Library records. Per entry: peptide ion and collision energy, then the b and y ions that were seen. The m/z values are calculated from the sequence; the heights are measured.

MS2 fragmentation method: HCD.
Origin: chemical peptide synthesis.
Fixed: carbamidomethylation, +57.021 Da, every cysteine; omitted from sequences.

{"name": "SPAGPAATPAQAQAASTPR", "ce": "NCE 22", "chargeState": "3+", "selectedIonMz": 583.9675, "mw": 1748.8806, "mass_to_charge": [1020.511,949.474,821.415,801.421,783.405,730.384,653.325,602.326,552.278,531.289,460.251,313.151,256.129,185.092], "ab": [31,73,61,19,13,26,100,53,43,66,12,16,7,10], "assignment": ["b12","b11","b10","y8","y17(2+)","y7","b8","y6","b7","y5","y4","b4","b3","b2"]}

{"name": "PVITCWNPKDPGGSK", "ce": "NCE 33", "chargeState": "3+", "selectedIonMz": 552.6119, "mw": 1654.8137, "mass_to_charge": [1346.616,1245.568,1211.588,1085.537,899.458,871.413,785.415,779.888,757.370,730.354,711.845,688.362,673.812,623.288,606.298,571.291,560.267,543.272,450.233,445.241,411.260,393.211,348.188,344.685,310.213,291.166,234.145,197.128,147.113], "ab": [2,2,1,5,8,1,26,7,1,24,1,4,21,10,3,2,8,4,2,100,2,5,3,1,6,4,4,41,5], "assignment": ["y12","y11","b10","y10","y9","b7","y8","y14(2+)","b6","y13(2+)","b13(2+)","y7","y12(2+)","y11(2+)","b10(2+)","b5","y6","y10(2+)","y9(2+)","y5","b4","y8(2+)","y4","y7(2+)","b3","y3","y2","b2","y1"]}

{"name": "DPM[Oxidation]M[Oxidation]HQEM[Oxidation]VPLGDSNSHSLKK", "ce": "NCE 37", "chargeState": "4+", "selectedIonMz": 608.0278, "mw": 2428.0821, "mass_to_charge": [1282.675,1185.622,1147.422,1072.538,1048.353,1015.517,901.318,900.490,813.458,699.415,641.841,612.383,593.315,536.773,524.680,508.262,507.158,475.324,451.163,450.749,428.230,386.641,275.208,213.087,147.113], "ab": [16,31,9,78,15,11,17,34,11,18,100,11,36,45,52,14,25,15,44,23,22,12,23,11,47], "assignment": ["y12","y11","b9","y10","b8","y9","b7","y8","y7","y6","y12(2+)","y5","y11(2+)","y10(2+)","b8(2+)","y9(2+)","b4","y4","b7(2+)","y8(2+)","y12(3+)","b6(2+)","y2","b2","y1"]}

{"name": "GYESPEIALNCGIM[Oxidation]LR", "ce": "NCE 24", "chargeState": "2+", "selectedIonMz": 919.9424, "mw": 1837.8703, "mass_to_charge": [1664.766,1618.793,1551.682,1489.750,1404.646,1402.718,1305.665,1291.562,1234.541,1176.623,1074.510,1063.539,992.502,960.467,891.432,879.418,847.383,809.900,776.346,765.375,745.379,701.863,663.262,653.336,605.344,588.815,548.323,534.219,532.273,437.167,435.238,350.135,288.203,221.092,175.119], "ab": [1,1,1,8,2,47,6,1,3,17,3,77,43,12,1,46,17,5,27,20,36,100,9,1,13,1,2,2,1,17,16,15,7,23,8], "assignment": ["b15","y14","b14","y13","b13","y12","y11","b12","b11","y10","b10","y9","y8","b9","y15(2+)","y7","b8","y14(2+)","b7","y6","y13(2+)","y12(2+)","b6","y11(2+)","y5","y10(2+)","y4","b5","y9(2+)","b4","y3","b3","y2","b2","y1"]}

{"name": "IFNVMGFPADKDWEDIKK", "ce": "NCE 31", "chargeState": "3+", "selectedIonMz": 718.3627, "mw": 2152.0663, "mass_to_charge": [1679.810,1548.769,1491.748,1344.679,1247.627,1176.589,1061.563,1020.498,946.964,933.468,889.943,840.409,818.441,774.888,746.378,672.843,662.333,632.361,503.319,474.271,388.292,375.203,275.208,261.160,147.113], "ab": [5,15,4,61,8,7,15,25,54,17,23,91,15,51,20,100,3,5,10,13,23,63,31,59,23], "assignment": ["y14","y13","y12","y11","y10","y9","y8","y17(2+)","y16(2+)","y7","y15(2+)","y14(2+)","y6","y13(2+)","y12(2+)","y11(2+)","b6","y5","y4","b4","y3","b3","y2","b2","y1"]}

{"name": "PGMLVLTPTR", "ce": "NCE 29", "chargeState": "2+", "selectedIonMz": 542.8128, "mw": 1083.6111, "mass_to_charge": [987.566,930.544,799.504,686.420,611.359,587.351,498.274,474.267,399.206,373.219,286.122,175.119,155.081], "ab": [47,19,52,94,5,100,28,46,45,21,65,18,37], "assignment": ["y9","y8","y7","y6","b6","y5","b5","y4","b4","y3","b3","y1","b2"]}

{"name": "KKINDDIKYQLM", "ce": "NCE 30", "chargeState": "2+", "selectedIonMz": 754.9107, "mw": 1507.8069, "mass_to_charge": [1252.624,1118.620,955.557,910.470,827.462,714.378,690.863,682.359,680.385,623.843,599.351,559.814,370.281,257.197,150.058], "ab": [33,31,62,29,74,53,49,56,100,69,35,30,47,46,42], "assignment": ["y10","b9","b8","y7","b7","b6","y11(2+)","y5","b11(2+)","b10(2+)","b5","b9(2+)","b3","b2","y1"]}

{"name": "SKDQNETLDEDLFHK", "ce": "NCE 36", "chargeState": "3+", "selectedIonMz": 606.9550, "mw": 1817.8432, "mass_to_charge": [1360.638,1275.534,1117.552,1031.464,1016.505,916.437,903.421,803.353,788.394,702.305,659.351,573.263,544.324,516.236,508.756,459.220,452.214,431.240,402.180,394.701,351.656,331.161,287.135,284.172,272.666,216.134,147.113], "ab": [2,2,10,4,25,2,74,19,32,24,34,20,30,1,4,11,5,45,7,1,8,15,4,100,3,24,18], "assignment": ["y11","b11","y9","b9","y8","b8","y7","b7","y6","b6","y5","b5","y4","b9(2+)","y8(2+)","b4","y7(2+)","y3","b7(2+)","y6(2+)","b6(2+)","b3","b5(2+)","y2","y4(2+)","b2","y1"]}

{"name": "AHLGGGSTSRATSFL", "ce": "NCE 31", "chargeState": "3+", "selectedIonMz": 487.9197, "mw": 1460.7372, "mass_to_charge": [1183.581,781.420,665.829,592.294,580.284,570.786,548.778,498.254,493.252,462.736,436.230,379.209,322.187,279.170,247.130,209.103,132.102], "ab": [6,5,32,96,3,4,21,5,5,5,5,10,52,13,15,100,95], "assignment": ["b13","y7","b14(2+)","b13(2+)","b7","y12(2+)","b12(2+)","b11(2+)","b6","b10(2+)","b5","b4","b3","y2","b6(2+)","b2","y1"]}

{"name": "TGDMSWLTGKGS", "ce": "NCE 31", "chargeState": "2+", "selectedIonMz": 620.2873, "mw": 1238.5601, "mass_to_charge": [1138.520,1134.525,1081.498,966.471,892.387,835.431,791.339,748.399,678.255,567.766,562.320,492.176,449.235,405.144,348.188,291.166,274.103,163.071,159.076,106.050], "ab": [9,1,12,15,1,45,5,39,6,1,47,10,60,9,43,15,100,5,25,1], "assignment": ["y11","b11","y10","y9","b8","y8","b7","y7","b6","b11(2+)","y6","b5","y5","b4","y4","y3","b3","y2","b2","y1"]}

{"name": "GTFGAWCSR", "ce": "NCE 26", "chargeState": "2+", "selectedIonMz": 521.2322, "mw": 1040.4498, "mass_to_charge": [883.388,736.320,679.298,620.283,608.261,492.721,442.198,434.203,422.182,368.663,363.166,340.153,306.145,304.634,262.151,175.119,159.076], "ab": [33,100,35,1,72,2,64,8,27,1,6,4,1,3,8,3,9], "assignment": ["y7","y6","y5","b6","y4","y8(2+)","y7(2+)","b5","y3","y6(2+)","b4","y5(2+)","b3","y4(2+)","y2","y1","b2"]}

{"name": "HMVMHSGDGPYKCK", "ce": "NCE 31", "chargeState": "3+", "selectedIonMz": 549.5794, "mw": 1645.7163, "mass_to_charge": [1212.492,1148.515,1011.456,952.376,924.424,895.355,867.403,755.336,752.376,750.813,695.354,689.816,670.797,640.282,636.274,606.750,598.302,574.761,525.218,506.232,499.216,476.692,462.716,448.181,435.238,434.205,390.668,376.692,368.175,362.157,348.181,318.641,307.143,269.107,147.113], "ab": [10,8,55,10,49,22,14,81,78,14,29,73,29,33,38,16,10,38,29,45,87,46,7,83,24,5,17,79,47,50,9,94,100,90,37], "assignment": ["b11","y10","y9","b9","y8","b8","y7","y13(2+)","y6","b13(2+)","y5","y12(2+)","b12(2+)","y11(2+)","b5","b11(2+)","y4","y10(2+)","b10(2+)","y9(2+)","b4","b9(2+)","y8(2+)","b8(2+)","y3","y7(2+)","b7(2+)","y6(2+)","b3","b6(2+)","y5(2+)","b5(2+)","y2","b2","y1"]}